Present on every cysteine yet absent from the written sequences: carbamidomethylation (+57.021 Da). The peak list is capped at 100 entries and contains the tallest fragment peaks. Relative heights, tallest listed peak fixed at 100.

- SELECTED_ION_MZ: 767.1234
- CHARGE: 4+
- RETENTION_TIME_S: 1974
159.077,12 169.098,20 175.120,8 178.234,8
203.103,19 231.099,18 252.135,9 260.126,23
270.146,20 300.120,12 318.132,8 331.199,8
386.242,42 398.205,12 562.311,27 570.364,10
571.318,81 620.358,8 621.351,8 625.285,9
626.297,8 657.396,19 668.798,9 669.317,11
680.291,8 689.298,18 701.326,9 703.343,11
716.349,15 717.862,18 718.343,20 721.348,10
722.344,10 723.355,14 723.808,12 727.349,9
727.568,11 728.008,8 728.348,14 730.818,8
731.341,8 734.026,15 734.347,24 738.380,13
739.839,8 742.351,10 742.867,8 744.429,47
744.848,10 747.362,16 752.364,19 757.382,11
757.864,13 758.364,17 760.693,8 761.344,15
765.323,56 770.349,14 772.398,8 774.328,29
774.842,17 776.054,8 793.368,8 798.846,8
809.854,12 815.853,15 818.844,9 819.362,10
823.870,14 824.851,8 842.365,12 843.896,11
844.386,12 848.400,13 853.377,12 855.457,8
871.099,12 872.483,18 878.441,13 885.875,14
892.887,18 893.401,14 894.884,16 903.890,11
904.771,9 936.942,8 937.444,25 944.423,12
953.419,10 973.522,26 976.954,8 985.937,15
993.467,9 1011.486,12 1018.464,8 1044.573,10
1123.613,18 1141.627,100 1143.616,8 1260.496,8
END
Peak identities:
  386.242 y4
  570.364 y6 +AL
  657.396 y7 +S
  744.429 y8 +S
  872.483 y9 +Q
  1044.573 y11 +AT
  1141.627 y12 +P
  571.318 y12²⁺
  727.349 y29⁴⁺
  159.077 b2 +SA
  260.126 b3 +T
  818.844 b16²⁺
  855.457 y9-NH3
  1123.613 y12-H2O
  562.311 y12-H2O²⁺
  1011.486 b11-H3PO4
  809.854 b16-H2O²⁺
  903.890 b18-H2O²⁺
  953.419 b19-H2O²⁺
  252.135 int ATP-H2O
  270.146 int ATP
  300.120 int EST-H2O
  318.132 int EST
  398.205 int PATQ
Best match: SATPATDGRAT(ph)PATEESTVPATQSSALPAAK at M+1 (likely, 65%); else SATPAT(ph)DGRATPATEESTVPATQSSALPAAK at M+1 (unlikely, 15%)
The site of the modification is ambiguous.
Precursor neutral mass: 3064.464 Da (M+1 peak)

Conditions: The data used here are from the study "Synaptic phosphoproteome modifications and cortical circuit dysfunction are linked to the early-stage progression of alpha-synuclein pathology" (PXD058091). Species of origin: Mus musculus. Sample conditions: strain: C57; material: sensorimotor cortex homogenate; treatment: alpha-synuclein preformed fibrils; time: 3 months post-injection; extract: phosphopeptide enrichment (PolyMAC). Digestion enzyme: trypsin. Note that the data were acquired on Orbitrap Fusion Lumos with HCD fragmentation.